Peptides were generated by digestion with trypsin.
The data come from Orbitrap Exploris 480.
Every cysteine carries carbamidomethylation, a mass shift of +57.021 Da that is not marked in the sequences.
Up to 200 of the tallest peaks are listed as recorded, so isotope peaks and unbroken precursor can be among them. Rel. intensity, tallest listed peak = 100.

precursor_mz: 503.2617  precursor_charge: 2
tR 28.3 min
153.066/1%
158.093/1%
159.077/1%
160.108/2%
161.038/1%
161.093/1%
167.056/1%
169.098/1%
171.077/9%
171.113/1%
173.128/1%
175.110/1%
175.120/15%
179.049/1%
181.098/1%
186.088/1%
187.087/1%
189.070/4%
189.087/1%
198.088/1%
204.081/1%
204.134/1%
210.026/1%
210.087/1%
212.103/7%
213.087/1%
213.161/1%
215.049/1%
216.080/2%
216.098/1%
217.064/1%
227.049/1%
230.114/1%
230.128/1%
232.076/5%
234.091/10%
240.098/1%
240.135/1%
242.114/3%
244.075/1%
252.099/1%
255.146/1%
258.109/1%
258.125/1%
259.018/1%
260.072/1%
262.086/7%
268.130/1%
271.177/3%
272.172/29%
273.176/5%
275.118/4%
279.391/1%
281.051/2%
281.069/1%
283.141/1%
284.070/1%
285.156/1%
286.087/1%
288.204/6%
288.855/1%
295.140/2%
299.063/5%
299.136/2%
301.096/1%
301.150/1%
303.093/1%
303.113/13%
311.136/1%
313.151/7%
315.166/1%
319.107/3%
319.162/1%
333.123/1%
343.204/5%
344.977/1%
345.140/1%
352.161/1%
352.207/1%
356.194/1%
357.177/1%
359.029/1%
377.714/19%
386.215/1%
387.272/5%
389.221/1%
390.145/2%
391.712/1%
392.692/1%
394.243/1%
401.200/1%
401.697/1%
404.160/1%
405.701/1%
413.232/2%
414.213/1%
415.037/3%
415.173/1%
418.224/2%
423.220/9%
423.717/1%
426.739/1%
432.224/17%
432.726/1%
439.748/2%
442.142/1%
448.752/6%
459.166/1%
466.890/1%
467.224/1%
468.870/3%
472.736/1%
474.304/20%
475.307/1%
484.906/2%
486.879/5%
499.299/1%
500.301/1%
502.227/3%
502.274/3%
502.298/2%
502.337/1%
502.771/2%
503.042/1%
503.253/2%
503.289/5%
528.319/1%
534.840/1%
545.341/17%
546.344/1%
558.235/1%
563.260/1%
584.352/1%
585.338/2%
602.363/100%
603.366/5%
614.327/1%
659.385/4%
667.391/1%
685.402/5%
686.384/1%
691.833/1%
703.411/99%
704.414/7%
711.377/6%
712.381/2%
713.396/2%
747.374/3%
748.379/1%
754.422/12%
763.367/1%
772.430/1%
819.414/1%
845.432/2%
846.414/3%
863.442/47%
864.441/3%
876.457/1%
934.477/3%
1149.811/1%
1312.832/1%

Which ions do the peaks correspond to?
175.120 [y1 +R]; 288.204 [y2 +L]; 387.272 [y3 +V]; 474.304 [y4 +S]; 545.341 [y5 +A]; 602.363 [y6 +G]; 703.411 [y7 +T]; 352.207 [y7^2]; 863.442 [y8 +C]; 432.224 [y8^2]; 934.477 [y9 +A]; 303.113 [b3 +AAC]; 404.160 [b4 +T]; 158.093 [y1-17]; 271.177 [y2-17]; 528.319 [y5-17]; 584.352 [y6-18]; 585.338 [y6-17]; 685.402 [y7-18]; 686.384 [y7-17]; 343.204 [y7-18^2]; 845.432 [y8-18]; 846.414 [y8-17]; 423.220 [y8-18^2]; 275.118 [a3]; 159.077 [internal TG]; 198.088 [internal GAS-18]; 204.081 [internal AC-28]; 212.103 [internal TGA-18]; 213.161 [internal VL]; 216.098 [internal GAS]; 230.114 [internal TGA]; 232.076 [internal AC]; 234.091 [internal CT-28]; 244.075 [internal CT-18]; 262.086 [internal CT]; 301.096 [internal CTG-18]; 315.166 [internal GASV]; 319.107 [internal CTG]; 333.123 [internal ACT]; 390.145 [internal ACTG]; 432.726 [y8^2 iso1]; 475.307 [y4 iso1]; 546.344 [y5 iso1]; 603.366 [y6 iso1]; 704.414 [y7 iso1]; 864.441 [y8 iso1]

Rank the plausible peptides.
AACTGASVLR
Estimated probability: 99%
Not ruled out: none found